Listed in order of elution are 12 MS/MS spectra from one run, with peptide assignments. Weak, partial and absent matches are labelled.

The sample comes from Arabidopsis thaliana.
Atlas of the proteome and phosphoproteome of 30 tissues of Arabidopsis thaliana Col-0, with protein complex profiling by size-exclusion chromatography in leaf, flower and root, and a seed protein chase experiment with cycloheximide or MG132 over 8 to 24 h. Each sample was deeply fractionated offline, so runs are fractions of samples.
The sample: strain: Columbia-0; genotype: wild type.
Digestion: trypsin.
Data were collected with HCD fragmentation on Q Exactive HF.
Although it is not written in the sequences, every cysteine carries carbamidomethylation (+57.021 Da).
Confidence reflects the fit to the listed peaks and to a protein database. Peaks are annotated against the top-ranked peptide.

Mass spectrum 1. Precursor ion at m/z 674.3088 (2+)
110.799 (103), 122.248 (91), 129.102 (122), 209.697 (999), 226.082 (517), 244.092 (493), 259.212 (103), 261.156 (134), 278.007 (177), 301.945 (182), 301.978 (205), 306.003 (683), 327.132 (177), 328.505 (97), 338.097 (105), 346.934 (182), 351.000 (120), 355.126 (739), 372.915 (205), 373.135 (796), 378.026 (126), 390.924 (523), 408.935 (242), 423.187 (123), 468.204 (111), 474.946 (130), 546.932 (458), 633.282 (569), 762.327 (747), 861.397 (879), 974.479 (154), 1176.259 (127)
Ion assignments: y1-H2O at 129.102, b2-H2O at 226.082, b2 at 244.092, y2 at 261.156, b3-H2O at 355.126, b3 at 373.135, b4-H2O at 468.204, y6 at 633.282, y7 at 762.327, y8 at 861.397, y9 at 974.479
Leading candidate: ENEIVEGGEENK at M+1 - confident
Formula: C54H87N15O25; Explained intensity: 50%

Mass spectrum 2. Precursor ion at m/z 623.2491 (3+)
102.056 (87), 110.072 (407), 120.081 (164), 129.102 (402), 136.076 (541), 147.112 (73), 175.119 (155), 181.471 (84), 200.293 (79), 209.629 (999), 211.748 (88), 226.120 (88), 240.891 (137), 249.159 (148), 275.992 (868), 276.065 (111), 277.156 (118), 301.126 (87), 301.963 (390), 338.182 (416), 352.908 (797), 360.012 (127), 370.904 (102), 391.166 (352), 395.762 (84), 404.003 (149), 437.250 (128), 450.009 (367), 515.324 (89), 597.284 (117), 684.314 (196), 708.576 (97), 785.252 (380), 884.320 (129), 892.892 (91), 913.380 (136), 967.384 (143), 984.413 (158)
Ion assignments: imm. E at 102.056, imm. H at 110.072, imm. Y at 136.076, y1 at 175.119, b2 at 276.065, y2 at 338.182, y6-NH3 2+ at 391.166, y3 at 437.250, y4 at 597.284, y5 at 684.314, b6 at 785.252, b7 at 884.320, y7 at 913.380, y8-NH3 at 967.384, y8 at 984.413
Leading candidate: N[Deamidated]CDHQEVADNSCVYR - fairly confident
Formula: C73H110N24O30S2; Explained intensity: 38%

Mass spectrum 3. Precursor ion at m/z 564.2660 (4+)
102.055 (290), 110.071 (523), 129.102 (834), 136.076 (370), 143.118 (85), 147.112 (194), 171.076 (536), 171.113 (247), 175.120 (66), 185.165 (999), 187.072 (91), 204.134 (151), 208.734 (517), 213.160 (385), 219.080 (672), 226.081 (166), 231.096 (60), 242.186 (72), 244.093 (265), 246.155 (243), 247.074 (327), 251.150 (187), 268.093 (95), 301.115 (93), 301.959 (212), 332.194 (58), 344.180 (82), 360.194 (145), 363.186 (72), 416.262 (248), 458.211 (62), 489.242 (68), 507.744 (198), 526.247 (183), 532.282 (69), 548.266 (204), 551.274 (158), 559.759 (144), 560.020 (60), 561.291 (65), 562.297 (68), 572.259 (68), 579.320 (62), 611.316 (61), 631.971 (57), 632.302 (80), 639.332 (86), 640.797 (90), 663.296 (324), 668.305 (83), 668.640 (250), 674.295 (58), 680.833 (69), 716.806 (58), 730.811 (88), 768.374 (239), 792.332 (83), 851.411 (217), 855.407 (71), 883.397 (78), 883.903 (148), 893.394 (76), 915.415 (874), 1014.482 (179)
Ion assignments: imm. E at 102.055, imm. H at 110.071, y1-H2O at 129.102, y1 at 147.112, y2 at 204.134, a2 at 219.080, b2 at 247.074, y3 at 332.194, y5 at 548.266, precursor-NH3 4+ at 559.759, y10 2+ at 572.259, y16 3+ at 631.971, y16 3+ 13C at 632.302, y11 2+ at 640.797, y6 at 663.296, b11 2+ at 680.833, y7 at 792.332, y15 2+ at 883.397, y15 2+ 13C at 883.903, y8 at 893.394
Leading candidate: DMLKEENIHLHTEDSEQGK at M+1 - fairly confident; DMLKEEN[Deamidated]IHLHTEDSEQGK - doubtful
Either deamidation, or the instrument picked a heavier isotope.
Formula: C93H149N27O36S; Explained intensity: 34%

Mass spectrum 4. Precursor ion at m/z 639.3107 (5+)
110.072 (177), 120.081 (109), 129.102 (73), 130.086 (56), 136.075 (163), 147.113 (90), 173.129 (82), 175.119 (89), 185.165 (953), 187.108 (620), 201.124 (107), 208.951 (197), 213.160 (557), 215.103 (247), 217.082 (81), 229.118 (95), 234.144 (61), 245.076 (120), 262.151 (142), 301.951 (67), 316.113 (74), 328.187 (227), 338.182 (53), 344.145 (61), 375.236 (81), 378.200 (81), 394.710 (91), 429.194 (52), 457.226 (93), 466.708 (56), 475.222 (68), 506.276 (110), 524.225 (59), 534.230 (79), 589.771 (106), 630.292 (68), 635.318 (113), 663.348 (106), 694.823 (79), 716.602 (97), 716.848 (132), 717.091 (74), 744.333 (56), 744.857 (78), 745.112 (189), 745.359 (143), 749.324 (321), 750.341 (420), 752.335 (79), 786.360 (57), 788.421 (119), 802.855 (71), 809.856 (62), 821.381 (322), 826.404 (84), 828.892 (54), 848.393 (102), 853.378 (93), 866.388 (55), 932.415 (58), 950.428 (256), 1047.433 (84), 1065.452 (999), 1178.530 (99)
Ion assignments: imm. H at 110.072, imm. F at 120.081, y1-H2O at 129.102, y1-NH3 at 130.086, imm. Y at 136.075, y1 at 147.113, a2 at 187.108, b2 at 215.103, y2 at 234.144, b3 at 328.187, int(HLS) at 338.182, y8 2+ at 394.710, b9-NH3 2+ at 475.222, precursor-H2O 5+ at 635.318, y8 at 788.421, b8 at 853.378
Leading candidate: DVIGESN[Deamidated]HLSGYSFSAHHNIVHPSAELGSK at M+2 - tentative; DVIGESNHLSGYSFSAHHN[Deamidated]IVHPSAELGSK at M+2 - doubtful

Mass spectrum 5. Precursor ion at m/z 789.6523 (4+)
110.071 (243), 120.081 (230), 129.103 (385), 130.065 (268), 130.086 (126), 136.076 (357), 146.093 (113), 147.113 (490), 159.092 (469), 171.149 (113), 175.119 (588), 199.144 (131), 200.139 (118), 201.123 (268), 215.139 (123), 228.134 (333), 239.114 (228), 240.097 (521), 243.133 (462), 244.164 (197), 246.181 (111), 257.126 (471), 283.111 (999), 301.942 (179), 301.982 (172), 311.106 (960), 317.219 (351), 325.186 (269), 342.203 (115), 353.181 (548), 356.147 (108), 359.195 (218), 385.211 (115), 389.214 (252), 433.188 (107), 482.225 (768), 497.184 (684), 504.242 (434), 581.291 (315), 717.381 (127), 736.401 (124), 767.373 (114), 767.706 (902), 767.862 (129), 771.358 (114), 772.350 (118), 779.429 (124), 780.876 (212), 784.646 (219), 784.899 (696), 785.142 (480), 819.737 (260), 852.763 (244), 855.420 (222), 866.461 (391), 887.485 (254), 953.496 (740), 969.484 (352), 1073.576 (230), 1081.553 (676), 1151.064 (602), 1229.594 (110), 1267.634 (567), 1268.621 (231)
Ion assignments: imm. H at 110.071, imm. F at 120.081, y1-H2O at 129.103, y1-NH3 at 130.086, imm. Y at 136.076, y1 at 147.113, b2-H2O at 239.114, b2-NH3 at 240.097, b2 at 257.126, int(IEV) at 342.203, b3-NH3 at 353.181, int(PEE) at 356.147, y3 at 359.195, int(EVVG) at 385.211, b4-NH3 at 482.225, b5-NH3 at 581.291, b7-H2O at 736.401, y20 3+ at 767.706, precursor-H2O 4+ at 784.646, precursor-NH3 4+ at 784.899, y22 3+ at 819.737, y23 3+ at 852.763, y15 2+ at 855.420, y9 at 1073.576, y20 2+ at 1151.064
Leading candidate: QQIEVVGVPEEHVSGHAFHLYHLTSPDK at M+2 - fairly confident
Formula: C142H213N39O43; Explained intensity: 41%

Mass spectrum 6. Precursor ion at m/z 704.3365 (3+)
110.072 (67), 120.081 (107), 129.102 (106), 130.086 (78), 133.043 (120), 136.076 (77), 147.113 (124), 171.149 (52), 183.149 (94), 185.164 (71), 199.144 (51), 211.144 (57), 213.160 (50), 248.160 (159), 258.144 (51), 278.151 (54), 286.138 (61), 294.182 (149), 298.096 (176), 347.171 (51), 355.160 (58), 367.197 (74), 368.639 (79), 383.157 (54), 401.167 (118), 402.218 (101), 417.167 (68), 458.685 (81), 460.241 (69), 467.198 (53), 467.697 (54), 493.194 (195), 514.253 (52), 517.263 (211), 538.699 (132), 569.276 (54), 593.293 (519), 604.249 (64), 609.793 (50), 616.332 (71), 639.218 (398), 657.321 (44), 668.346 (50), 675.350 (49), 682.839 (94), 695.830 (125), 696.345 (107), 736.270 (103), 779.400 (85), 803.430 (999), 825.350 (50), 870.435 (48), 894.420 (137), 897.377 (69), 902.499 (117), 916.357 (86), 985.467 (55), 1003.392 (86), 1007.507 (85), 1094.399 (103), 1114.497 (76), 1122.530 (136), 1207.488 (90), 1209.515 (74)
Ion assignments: imm. H at 110.072, y1-H2O at 129.102, y1-NH3 at 130.086, imm. C(cam) at 133.043, imm. Y at 136.076, y1 at 147.113, int(PL-CO) at 183.149, int(LV-CO) at 185.164, int(PL) at 211.144, int(LV) at 213.160, b2 at 298.096, y3 at 367.197, b6 2+ at 368.639, y7 2+ at 402.218, b7 2+ at 417.167, b8-H2O 2+ at 458.685, b9-H2O 2+ at 538.699, int(PPTCL) at 569.276, y5 at 593.293, b10 2+ at 604.249, b5 at 639.218, int(PLPEGY) at 657.321, int(PPTCLV) at 668.346, b6 at 736.270, y7 at 803.430, y8 at 902.499, b8-H2O at 916.357, b9 at 1094.399, b10 at 1207.488
Leading candidate: HCPEDPPTCLVPLPEGYK at M+2 - confident
Formula: C93H141N23O29S2; Explained intensity: 58%

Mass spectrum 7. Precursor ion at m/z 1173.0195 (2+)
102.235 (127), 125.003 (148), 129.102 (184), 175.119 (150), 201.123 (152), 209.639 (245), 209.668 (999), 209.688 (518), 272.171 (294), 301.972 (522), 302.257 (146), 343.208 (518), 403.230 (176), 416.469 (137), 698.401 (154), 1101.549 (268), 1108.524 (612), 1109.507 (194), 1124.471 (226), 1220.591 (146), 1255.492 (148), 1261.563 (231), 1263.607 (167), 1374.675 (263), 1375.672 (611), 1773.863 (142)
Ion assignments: y1 at 175.119, y2 at 272.171, y3 at 343.208, y11 at 1101.549, y13 at 1374.675, y13 13C at 1375.672
Leading candidate: SDEDM[Oxidation]FEVICSSTEGPSIAPR at M+2 - fairly confident
Formula: C96H151N25O39S2; Explained intensity: 28%

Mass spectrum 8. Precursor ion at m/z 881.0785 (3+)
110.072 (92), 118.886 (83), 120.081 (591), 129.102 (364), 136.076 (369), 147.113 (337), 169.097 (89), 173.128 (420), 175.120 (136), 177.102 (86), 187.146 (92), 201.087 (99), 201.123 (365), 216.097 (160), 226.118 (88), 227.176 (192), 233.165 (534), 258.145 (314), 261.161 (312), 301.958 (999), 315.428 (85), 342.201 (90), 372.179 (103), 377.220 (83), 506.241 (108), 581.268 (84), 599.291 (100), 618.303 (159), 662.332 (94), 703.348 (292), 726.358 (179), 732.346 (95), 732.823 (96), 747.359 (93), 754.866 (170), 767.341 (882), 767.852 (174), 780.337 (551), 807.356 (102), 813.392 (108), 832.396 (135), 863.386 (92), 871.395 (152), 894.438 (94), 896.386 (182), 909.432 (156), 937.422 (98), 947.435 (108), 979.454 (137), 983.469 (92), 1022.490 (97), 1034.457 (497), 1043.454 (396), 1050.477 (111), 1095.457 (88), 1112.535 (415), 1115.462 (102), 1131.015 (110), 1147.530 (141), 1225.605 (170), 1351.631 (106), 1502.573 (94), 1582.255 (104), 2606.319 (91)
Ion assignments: imm. H at 110.072, imm. F at 120.081, y1-H2O at 129.102, y1 at 147.113, y2-NH3 at 201.123, int(SVA) at 258.145, b6 at 726.358, y7 at 767.341, b7 at 813.392, b8-H2O at 894.438, y8 at 896.386, y9 at 1043.454, b10 at 1112.535
Leading candidate: AFHEQLSVAEITNSAFEPASM[Dioxidation]MAK - doubtful; AFHEQLSVAEITNSAFEPASMM[Dioxidation]AK - doubtful
Localization is not certain.

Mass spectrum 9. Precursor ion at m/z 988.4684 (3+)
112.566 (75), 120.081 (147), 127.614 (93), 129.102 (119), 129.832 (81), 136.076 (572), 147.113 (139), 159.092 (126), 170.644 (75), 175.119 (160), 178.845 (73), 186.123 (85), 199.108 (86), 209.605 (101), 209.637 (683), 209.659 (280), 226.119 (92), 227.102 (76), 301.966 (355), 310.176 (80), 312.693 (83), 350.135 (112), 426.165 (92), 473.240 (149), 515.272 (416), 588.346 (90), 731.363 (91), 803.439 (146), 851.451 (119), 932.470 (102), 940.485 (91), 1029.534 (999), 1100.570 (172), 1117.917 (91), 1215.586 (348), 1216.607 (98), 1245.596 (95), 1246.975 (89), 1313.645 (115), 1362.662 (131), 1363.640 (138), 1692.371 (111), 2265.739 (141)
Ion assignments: imm. F at 120.081, imm. Y at 136.076, imm. W at 159.092, y1 at 175.119, int(GK) at 186.123, int(EP-CO) at 199.108, int(EP) at 227.102, int(YFD) at 426.165, b5 at 473.240, y10 2+ at 515.272, y6 at 588.346, y8 at 803.439, y9 at 932.470, y10 at 1029.534, y11 at 1100.570, y12 at 1215.586, y13 at 1362.662
Leading candidate: ASGKEPGMTWYQTYFDAPESQSAAAIR at M+1 - fairly confident
Formula: C131H192N34O43S; Explained intensity: 52%

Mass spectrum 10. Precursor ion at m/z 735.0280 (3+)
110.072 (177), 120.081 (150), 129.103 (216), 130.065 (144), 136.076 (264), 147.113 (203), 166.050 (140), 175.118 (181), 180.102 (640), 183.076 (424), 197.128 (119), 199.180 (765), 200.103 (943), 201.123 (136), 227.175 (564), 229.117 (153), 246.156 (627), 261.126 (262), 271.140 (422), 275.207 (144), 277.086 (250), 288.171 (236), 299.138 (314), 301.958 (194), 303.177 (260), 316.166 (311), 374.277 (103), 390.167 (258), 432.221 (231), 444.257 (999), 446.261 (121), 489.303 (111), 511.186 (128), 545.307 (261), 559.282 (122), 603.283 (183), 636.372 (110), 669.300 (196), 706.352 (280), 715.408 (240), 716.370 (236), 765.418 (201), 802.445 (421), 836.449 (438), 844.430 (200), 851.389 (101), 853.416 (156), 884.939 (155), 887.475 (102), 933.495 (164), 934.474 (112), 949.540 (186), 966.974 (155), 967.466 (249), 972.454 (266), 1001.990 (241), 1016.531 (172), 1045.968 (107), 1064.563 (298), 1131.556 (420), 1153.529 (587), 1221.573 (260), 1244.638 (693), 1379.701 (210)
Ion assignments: imm. F at 120.081, y1-H2O at 129.103, imm. Y at 136.076, y1 at 147.113, b2-NH3 at 183.076, b2 at 200.103, b3 at 271.140, y2 at 275.207, y3 at 374.277, int(M[Oxidation]EL) at 390.167, y4 at 489.303, int(AYM[Oxidation]E) at 511.186, y5 at 636.372, y6 at 765.418, y7 at 836.449, y15 2+ at 884.939, y8 at 949.540, y17 2+ at 1001.990, y9 at 1064.563, y12 at 1379.701
Leading candidate: AQAYM[Oxidation]ELSDLDLAEFDVKK at M+1 - confident
Formula: C97H152N22O34S; Explained intensity: 29%

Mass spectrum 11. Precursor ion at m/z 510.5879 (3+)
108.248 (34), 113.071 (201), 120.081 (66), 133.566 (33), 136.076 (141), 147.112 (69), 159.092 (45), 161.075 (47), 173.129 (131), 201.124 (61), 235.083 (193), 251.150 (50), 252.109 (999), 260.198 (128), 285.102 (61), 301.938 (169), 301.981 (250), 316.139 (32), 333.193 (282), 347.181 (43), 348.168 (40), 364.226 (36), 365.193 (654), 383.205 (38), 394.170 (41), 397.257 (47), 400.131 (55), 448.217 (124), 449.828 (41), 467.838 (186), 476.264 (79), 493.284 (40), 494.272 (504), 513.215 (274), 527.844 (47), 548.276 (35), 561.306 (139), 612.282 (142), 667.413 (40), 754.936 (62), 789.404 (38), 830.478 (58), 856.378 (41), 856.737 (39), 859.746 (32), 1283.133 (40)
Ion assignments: y1 at 147.112, imm. W at 159.092, b2 at 285.102, y2 at 333.193, b3 at 400.131, y3 at 448.217, b4 at 513.215, y4 at 561.306, b5 at 612.282, y6 at 789.404
Leading candidate: M[Oxidation]HDLVQDILDWK at M+1 - confident
Formula: C68H105N17O21S; Explained intensity: 21%

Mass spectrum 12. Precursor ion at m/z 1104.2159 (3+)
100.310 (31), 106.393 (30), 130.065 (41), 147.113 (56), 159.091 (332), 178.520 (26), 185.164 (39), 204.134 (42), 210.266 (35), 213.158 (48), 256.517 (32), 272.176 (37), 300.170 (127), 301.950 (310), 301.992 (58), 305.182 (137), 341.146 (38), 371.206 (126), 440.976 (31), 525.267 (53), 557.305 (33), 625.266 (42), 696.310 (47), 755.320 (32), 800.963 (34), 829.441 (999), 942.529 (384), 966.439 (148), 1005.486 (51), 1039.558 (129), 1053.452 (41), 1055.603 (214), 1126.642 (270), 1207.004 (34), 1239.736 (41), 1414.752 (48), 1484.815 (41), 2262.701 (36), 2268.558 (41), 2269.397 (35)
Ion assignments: y1 at 147.113, imm. W at 159.091, y2 at 204.134, y3 at 305.182, int(PDQ) at 341.146, int(PDQAI) at 525.267, b6 at 625.266, b7 at 696.310, y8 at 829.441, y9 at 942.529, b10 at 966.439, b11 at 1053.452, y10 at 1055.603, y11 at 1126.642, y12 at 1239.736
Leading candidate: TAMTGYAGNVSAEDGADTGVW[Oxidation]LALLPDQAITGK at M+1 - fairly confident
Formula: C143H225N37O51S; Explained intensity: 66%